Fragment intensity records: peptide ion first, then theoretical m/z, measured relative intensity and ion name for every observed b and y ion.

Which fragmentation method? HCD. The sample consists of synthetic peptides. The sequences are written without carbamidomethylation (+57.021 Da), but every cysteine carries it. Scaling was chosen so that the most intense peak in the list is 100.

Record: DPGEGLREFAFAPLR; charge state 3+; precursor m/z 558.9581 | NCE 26
175.119 3 y1
193.132 5 y3(2+)
213.087 19 b2
228.650 2 y4(2+)
270.108 12 b3
288.203 1 y2
302.184 8 y5(2+)
337.703 2 y6(2+)
363.182 2 b7(2+)
385.256 28 y3
399.151 19 b4
411.237 1 y7(2+)
427.704 6 b8(2+)
456.173 2 b5
456.293 21 y4
501.238 13 b9(2+)
536.757 26 b10(2+)
553.809 10 y9(2+)
569.257 2 b6
603.361 32 y5
610.291 4 b11(2+)
610.351 5 y10(2+)
638.862 79 y11(2+)
645.809 6 b12(2+)
674.398 14 y6
703.383 22 y12(2+)
725.358 1 b7
731.894 100 y13(2+)
780.420 3 y14(2+)
821.467 2 y7
854.400 3 b8
950.509 1 y8
1001.469 3 b9
1072.506 5 b10
1219.574 1 b11
1290.611 1 b12

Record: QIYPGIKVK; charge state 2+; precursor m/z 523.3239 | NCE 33
147.113 38 y1
242.150 22 b2
246.181 14 y2
321.221 37 y6(2+)
374.276 14 y3
402.753 9 y7(2+)
405.213 6 b3
487.360 5 y4
544.382 19 y5
641.434 100 y6
804.498 60 y7
899.535 3 b8

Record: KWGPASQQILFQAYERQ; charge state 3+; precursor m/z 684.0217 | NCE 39
147.076 59 y1
158.094 3 b2(2+)
235.132 1 b4(2+)
270.650 4 b5(2+)
303.178 41 y2
314.166 6 b6(2+)
315.182 8 b2
372.203 12 b3
378.195 8 b7(2+)
432.220 21 y3
442.225 12 b8(2+)
469.256 3 b4
471.227 2 y7(2+)
498.767 4 b9(2+)
540.293 32 b5
595.283 56 y4
627.325 17 b6
666.321 100 y5
728.391 2 b13(2+)
755.383 29 b7
794.379 58 y6
868.442 5 y15(2+)
883.442 41 b8
941.448 73 y7
952.494 2 b16(2+)
996.526 16 b9
1054.532 36 y8
1109.610 6 b10
1167.616 6 y9
1295.674 2 y10

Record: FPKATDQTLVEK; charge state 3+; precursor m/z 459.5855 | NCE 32
147.113 63 y1
245.128 10 b2
276.155 80 y2
295.181 2 y5(2+)
330.671 13 b6(2+)
373.223 12 b3
375.224 100 y3
444.261 11 b4
488.308 76 y4
545.308 14 b5
566.814 28 y10(2+)
589.356 73 y5
615.340 49 y11(2+)
660.335 36 b6
717.414 16 y6
788.394 24 b7
832.441 9 y7
889.441 11 b8
933.489 16 y8
1004.526 39 y9